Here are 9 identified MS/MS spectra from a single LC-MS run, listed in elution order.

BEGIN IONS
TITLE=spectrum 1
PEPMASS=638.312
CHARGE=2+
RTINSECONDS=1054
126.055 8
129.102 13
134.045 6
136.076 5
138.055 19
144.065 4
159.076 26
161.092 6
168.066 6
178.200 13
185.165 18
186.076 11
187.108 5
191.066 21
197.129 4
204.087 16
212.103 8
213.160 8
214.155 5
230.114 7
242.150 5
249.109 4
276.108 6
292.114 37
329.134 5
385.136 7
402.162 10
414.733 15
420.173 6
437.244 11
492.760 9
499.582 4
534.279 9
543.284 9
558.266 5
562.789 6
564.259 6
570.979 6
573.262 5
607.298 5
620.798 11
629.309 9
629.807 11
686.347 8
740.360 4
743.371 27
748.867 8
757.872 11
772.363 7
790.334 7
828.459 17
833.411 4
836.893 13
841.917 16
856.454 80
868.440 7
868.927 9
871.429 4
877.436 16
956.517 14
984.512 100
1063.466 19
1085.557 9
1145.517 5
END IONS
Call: LVDRDSGLQTGD - confident
Explained intensity: 61%
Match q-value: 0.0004
Interpreted peaks:
ion	m/z
y1	134.05
int. TG	159.08
a2	185.17
y2	191.07
int. QT-H2O	212.10
b2	213.16
int. LQ-CO	214.16
int. QT	230.11
int. LQ	242.15
y3	292.11
y4-H2O	402.16
y4	420.17
b9++	492.76
b10-H2O++	534.28
b10++	543.28
b11-H2O++	562.79
prec-H2O++	629.31
prec-H2O++ M+1	629.81
b6	686.35
b7	743.37
a8	828.46
b8	856.45
a9	956.52
b9	984.51
y10	1063.47
b10	1085.56
y11-NH3	1145.52

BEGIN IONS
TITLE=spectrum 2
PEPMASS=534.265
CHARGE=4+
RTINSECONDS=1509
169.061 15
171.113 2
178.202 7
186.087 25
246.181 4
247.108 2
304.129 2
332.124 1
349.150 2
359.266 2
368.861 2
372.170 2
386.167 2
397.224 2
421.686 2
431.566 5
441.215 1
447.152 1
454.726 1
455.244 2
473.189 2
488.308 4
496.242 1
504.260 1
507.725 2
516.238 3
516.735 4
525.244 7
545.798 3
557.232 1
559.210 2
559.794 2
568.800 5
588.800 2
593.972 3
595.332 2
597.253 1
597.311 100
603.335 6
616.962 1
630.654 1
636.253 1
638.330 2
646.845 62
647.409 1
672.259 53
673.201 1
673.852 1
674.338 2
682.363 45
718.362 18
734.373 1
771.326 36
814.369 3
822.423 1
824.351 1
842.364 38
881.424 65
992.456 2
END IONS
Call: (ac)-ADRGDDVAVGASRHERNPLG - probable
Explained intensity: 64%
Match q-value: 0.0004
Interpreted peaks:
ion	m/z
y2-H2O	171.11
b7++	386.17
b8++	421.69
y12+++	431.57
y13+++	455.24
b5	557.23
y10-H2O++	559.79
y10++	568.80
y11-NH3++	588.80
y11++	597.31
b17+++	616.96
y12-NH3++	638.33
y12++	646.85
b6	672.26
y13-NH3++	673.85
y19+++	674.34
y13++	682.36
b7	771.33
a8	814.37
y7	822.42
b8-H2O	824.35
b8	842.36

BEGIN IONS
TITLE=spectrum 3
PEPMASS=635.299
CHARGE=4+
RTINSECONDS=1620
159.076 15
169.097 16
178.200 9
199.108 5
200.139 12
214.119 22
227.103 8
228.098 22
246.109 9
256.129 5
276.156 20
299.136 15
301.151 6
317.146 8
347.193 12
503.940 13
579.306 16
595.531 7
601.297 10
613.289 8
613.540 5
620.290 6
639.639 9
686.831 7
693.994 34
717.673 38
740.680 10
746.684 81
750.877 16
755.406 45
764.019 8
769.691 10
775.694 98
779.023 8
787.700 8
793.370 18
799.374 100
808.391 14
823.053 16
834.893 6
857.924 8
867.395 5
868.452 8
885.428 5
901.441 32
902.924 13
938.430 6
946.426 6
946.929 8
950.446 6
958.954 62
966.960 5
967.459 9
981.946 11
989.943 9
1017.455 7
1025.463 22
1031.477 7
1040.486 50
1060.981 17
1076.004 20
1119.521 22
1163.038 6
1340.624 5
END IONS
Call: AAASSAYDSVDKANRYETYQAKE - confident
Explained intensity: 68%
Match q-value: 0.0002
Interpreted peaks:
ion	m/z
int. AS	159.08
int. KA	200.14
b3	214.12
int. ASS-H2O	228.10
int. ASS	246.11
y2	276.16
b4	301.15
int. AASS	317.15
y3	347.19
y15+++	601.30
y16+++	639.64
y11++	686.83
y17+++	693.99
y18+++	717.67
y19+++	746.68
y12++	750.88
y20+++	775.69
y21+++	799.37
y13++	808.39
y22+++	823.05
y14++	857.92
y15++	901.44
y16-NH3++	950.45
y16++	958.95
y8	1031.48
y17++	1040.49
y18++	1076.00
y19++	1119.52
y20++	1163.04

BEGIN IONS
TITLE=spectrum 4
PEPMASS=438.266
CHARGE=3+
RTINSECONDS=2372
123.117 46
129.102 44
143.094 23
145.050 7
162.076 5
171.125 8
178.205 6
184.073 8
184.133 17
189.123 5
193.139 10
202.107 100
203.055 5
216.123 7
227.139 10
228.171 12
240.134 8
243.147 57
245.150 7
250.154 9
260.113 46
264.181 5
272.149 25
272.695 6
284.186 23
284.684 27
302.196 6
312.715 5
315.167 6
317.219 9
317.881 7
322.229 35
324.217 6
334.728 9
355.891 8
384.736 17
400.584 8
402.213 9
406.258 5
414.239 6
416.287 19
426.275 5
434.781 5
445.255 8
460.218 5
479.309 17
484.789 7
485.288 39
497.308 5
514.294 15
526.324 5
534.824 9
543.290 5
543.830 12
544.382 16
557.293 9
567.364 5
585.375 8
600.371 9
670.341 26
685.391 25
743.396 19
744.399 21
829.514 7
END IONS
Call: (ac)-ALEKADVKVKLG - confident
Explained intensity: 20%
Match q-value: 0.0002
Interpreted peaks:
ion	m/z
y2	189.12
b2	227.14
y5-NH3++	264.18
y5++	272.70
y3	317.22
y6++	322.23
y11+++	400.58
y8-H2O++	406.26
y4	416.29
y9++	479.31
y10-H2O++	534.82
y10++	543.83
y5	544.38
y11++	600.37
b6	670.34
y8	829.51

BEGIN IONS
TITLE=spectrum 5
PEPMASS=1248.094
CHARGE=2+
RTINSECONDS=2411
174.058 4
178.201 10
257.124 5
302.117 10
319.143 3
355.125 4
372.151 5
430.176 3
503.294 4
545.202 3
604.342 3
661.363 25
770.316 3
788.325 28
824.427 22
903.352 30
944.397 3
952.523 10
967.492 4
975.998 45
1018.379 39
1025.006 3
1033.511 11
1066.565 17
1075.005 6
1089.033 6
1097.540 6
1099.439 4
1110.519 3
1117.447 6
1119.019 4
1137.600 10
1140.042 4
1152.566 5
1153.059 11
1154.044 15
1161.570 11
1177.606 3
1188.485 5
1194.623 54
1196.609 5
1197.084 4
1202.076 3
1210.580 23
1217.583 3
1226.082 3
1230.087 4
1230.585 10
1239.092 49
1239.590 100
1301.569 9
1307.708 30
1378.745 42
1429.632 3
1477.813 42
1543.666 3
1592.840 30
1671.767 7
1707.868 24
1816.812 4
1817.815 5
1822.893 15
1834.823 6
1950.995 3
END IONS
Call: (ac)-MQQDKDDDVALGANKYGTRSALG - confident
Explained intensity: 93%
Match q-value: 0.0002
Interpreted peaks:
ion	m/z
b1	174.06
int. QQ	257.12
b2	302.12
int. QQD	372.15
b3	430.18
y5	503.29
b4	545.20
y6	604.34
y7	661.36
b6-H2O	770.32
b6	788.33
y8	824.43
b7	903.35
y9	952.52
y19-NH3++	967.49
y19++	976.00
b8	1018.38
y20-NH3++	1025.01
y20++	1033.51
y10	1066.57
b19++	1075.01
y21-NH3++	1089.03
y21++	1097.54
b9-H2O	1099.44
b9	1117.45
y11	1137.60
y22-H2O++	1152.57
y22-NH3++	1153.06
b21++	1154.04
y22++	1161.57
y12-NH3	1177.61
b10	1188.49
y12	1194.62
b22-NH3++	1202.08
b22++	1210.58
prec-H2O++	1239.09
prec-NH3++	1239.59
b11	1301.57
y13	1307.71
y14	1378.75
b13	1429.63
y15	1477.81
b14	1543.67
y16	1592.84
b15	1671.77
y17	1707.87
b16-H2O	1816.81
b16-NH3	1817.82
y18	1822.89
b16	1834.82
y19	1951.00

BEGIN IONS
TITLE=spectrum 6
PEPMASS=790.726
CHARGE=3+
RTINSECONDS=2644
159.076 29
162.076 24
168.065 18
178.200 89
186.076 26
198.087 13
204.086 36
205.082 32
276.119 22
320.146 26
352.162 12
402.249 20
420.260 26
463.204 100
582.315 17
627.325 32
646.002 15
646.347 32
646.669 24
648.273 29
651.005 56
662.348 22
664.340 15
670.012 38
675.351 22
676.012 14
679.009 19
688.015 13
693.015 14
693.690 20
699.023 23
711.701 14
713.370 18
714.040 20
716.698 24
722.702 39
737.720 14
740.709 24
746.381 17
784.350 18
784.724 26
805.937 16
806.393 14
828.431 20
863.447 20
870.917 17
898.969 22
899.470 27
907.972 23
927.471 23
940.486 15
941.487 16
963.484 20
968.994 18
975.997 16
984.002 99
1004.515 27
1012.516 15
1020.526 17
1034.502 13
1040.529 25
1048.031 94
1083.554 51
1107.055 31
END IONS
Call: ASGPGADGAERTARKADELLQAAD - probable
Explained intensity: 29%
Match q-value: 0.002
Interpreted peaks:
ion	m/z
b2	159.08
b3-H2O	198.09
y2	205.08
y3	276.12
b5-H2O	352.16
b15++	713.37
prec-H2O+++	784.72
b17++	806.39
b18++	870.92
y17-H2O++	898.97
y17-H2O++ M+1	899.47
y17++	907.97
b20++	984.00
b21++	1048.03
b22++	1083.55

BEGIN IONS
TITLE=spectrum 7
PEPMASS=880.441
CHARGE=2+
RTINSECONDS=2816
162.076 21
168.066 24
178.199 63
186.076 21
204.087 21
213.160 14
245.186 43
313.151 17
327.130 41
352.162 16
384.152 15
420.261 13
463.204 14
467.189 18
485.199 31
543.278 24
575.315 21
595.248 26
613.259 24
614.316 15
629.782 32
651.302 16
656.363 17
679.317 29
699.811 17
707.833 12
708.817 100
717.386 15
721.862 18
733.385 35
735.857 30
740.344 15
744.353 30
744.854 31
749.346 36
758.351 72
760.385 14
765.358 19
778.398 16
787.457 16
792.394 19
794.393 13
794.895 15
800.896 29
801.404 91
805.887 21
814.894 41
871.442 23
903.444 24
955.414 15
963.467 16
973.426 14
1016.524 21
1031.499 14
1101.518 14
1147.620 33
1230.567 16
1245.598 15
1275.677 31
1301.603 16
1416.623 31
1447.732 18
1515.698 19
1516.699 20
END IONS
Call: TGPGGDGASTTAKEADVLL - confident
Explained intensity: 57%
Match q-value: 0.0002
Interpreted peaks:
ion	m/z
int. VL	213.16
y2	245.19
b4	313.15
int. PGGD	327.13
b5-H2O	352.16
int. PGGDG	384.15
b6-H2O	467.19
b6	485.20
b8-H2O	595.25
b8	613.26
b15++	651.30
b16-H2O++	699.81
b16++	708.82
b17-H2O++	749.35
b17++	758.35
y7	787.46
y17-H2O++	792.39
y17++	801.40
b18-H2O++	805.89
b18++	814.89
prec-H2O++	871.44
b12-H2O	955.41
b12	973.43
b13	1101.52
y11	1147.62
b14	1230.57
y13	1275.68
b15	1301.60
b16	1416.62
y15	1447.73
b17	1515.70
b17 M+1	1516.70

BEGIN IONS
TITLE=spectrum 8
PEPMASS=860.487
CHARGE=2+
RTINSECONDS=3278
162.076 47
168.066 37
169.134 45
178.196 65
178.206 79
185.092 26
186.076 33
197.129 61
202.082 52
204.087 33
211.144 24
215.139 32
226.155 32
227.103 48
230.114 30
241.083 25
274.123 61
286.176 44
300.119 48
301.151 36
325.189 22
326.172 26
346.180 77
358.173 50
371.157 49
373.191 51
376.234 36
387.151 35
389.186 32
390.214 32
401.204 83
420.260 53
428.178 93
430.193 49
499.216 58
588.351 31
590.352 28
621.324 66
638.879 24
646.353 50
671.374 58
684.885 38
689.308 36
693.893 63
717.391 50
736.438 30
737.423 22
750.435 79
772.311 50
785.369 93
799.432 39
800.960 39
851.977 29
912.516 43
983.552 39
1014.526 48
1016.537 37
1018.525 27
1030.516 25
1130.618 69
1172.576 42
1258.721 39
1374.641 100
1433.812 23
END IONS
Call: SNVEKIQLAFKQITT - confident
Explained intensity: 25%
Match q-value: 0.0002
Interpreted peaks:
ion	m/z
b2	202.08
b3	301.15
b4	430.19
y5	590.35
b6	671.37
b12-H2O++	684.89
b12++	693.89
y6	737.42
b13++	750.44
b7	799.43
b14++	800.96
prec-NH3++	851.98
b8	912.52
b9	983.55
b10	1130.62
b11	1258.72

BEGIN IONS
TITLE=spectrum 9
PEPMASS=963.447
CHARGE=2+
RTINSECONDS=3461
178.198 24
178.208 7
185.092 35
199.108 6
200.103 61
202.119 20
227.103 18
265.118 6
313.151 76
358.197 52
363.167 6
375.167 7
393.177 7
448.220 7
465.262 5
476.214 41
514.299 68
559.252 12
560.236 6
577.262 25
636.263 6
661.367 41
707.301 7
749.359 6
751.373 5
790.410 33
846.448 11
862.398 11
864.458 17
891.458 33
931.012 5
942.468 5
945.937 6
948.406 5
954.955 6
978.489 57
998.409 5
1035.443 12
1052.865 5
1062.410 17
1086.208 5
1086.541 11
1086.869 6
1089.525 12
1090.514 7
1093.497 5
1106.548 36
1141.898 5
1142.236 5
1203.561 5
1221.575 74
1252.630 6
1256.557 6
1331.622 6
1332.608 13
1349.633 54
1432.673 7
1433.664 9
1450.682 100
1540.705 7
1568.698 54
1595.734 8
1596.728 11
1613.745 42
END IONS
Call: (ac)-AAQYTQDQSTEFRPEL - confident
Explained intensity: 83%
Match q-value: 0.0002
Interpreted peaks:
ion	m/z
b2	185.09
int. PE-CO	199.11
int. AQ	200.10
int. PE	227.10
int. YT	265.12
b3	313.15
y3	358.20
int. AQY	363.17
int. QYT-H2O	375.17
int. QYT	393.18
a4	448.22
b4	476.21
y4	514.30
b5-H2O	559.25
b5-NH3	560.24
b5	577.26
y5	661.37
y6	790.41
y14-H2O++	862.40
y7	891.46
b8	948.41
y8	978.49
b9	1035.44
y9-NH3	1089.53
y9	1106.55
y10-H2O	1203.56
y10	1221.58
y11-H2O	1331.62
y11-NH3	1332.61
y11	1349.63
y12-H2O	1432.67
y12-NH3	1433.66
y12	1450.68
a13	1540.71
b13	1568.70
y13-H2O	1595.73
y13-NH3	1596.73
y13	1613.75

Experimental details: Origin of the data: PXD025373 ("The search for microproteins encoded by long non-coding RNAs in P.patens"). Derived from Physcomitrium patens. Endogenous peptide extraction as described previously; LC-MS/MS on a Q Exactive HF. Experimental condition: material: gametophore; extract: endogenous peptides. Digestion: none; peptides measured without protease treatment. Fragmentation by HCD; spectra measured on Q Exactive HF.